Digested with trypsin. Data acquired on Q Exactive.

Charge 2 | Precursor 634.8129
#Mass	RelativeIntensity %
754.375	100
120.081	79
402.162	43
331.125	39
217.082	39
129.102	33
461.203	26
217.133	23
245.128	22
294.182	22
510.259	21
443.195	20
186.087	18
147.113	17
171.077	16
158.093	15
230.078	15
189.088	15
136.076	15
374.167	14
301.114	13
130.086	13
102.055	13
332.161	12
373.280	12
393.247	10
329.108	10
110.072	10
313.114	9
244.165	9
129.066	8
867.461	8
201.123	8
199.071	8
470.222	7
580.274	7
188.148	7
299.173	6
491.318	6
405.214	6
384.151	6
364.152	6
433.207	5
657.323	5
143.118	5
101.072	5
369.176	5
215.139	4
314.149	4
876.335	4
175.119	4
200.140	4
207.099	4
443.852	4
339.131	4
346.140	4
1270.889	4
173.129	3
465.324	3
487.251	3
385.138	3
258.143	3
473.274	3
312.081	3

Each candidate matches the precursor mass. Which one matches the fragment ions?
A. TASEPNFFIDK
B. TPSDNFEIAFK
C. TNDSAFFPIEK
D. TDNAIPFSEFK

Answer: D
Matched b and y ions per candidate: 1 for A, 2 for B, 2 for C and 9 for D.

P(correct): 0.99
Peaks accounted for: E immonium at 102.055, F immonium at 120.081, y1-H2O at 129.102, y1-NH3 at 130.086, y1 at 147.113, int NA-CO at 158.093, int NA at 186.087, a2 at 189.088, b2-H2O at 199.071, b2 at 217.082, int PF-CO at 217.133, int DN at 230.078, int PF at 245.128, y2 at 294.182, int NAI at 299.173, int DNA at 301.114, b3-H2O at 313.114, int PFS-H2O at 314.149, b3 at 331.125, int PFS at 332.161, int FSE-H2O at 346.140, int FSE at 364.152, y6-NH3++ at 369.176, a4 at 374.167, b4-H2O at 384.151, b4-NH3 at 385.138, b4 at 402.162, y3-H2O at 405.214, int PFSE at 461.203, y4 at 510.259, y5 at 657.323, y6 at 754.375, y7 at 867.461